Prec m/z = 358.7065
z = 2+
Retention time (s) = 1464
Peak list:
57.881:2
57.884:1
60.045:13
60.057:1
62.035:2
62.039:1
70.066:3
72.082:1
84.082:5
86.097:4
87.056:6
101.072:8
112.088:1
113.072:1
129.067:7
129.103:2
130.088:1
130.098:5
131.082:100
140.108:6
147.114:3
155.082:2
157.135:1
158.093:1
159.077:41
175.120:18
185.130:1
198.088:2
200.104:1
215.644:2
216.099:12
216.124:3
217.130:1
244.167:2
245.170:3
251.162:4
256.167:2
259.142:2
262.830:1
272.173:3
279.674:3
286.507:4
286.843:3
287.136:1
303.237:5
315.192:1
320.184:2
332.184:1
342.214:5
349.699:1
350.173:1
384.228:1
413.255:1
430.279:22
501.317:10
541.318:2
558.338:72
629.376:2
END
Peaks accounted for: 175.120 is y1, 430.279 is y3, 501.317 is y4, 251.162 is y4^2, 558.338 is y5, 279.674 is y5^2, 629.376 is y6, 315.192 is y6^2, 159.077 is b2, 216.099 is b3, 287.136 is b4, 158.093 is y1-17, 342.214 is y2-17, 413.255 is y3-17, 541.318 is y5-17, 198.088 is b3-18, 60.045 is a1, 131.082 is a2, 259.142 is a4, 349.699 is p-18^2, 101.072 is internal-AG-28, 129.067 is internal-AG, 200.104 is internal-AGA, 256.167 is internal-AK(prop), 384.228 is internal-GAAK(prop), 112.088 is imm. R-17
What it could be:
* SAGAAK(prop)R (0.90)
PTMs: propionylation on K6
Molecular formula: C29H53N11O10
Theoretical neutral mass: 715.3977 Da
Matched intensity: 80%
Cleavages seen: 5 of 6
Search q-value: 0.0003
Measured neutral mass: 715.398 Da
Order not fixed by the main ion series: A5-K6

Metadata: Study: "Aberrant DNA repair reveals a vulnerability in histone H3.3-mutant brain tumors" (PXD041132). Material from Homo sapiens was analysed. Sample conditions: strain: U2OS; material: cells (histone gel bands from total extract). The digesting enzyme was trypsin. The mass spectrometer used was Q Exactive HF, with HCD as the fragmentation method.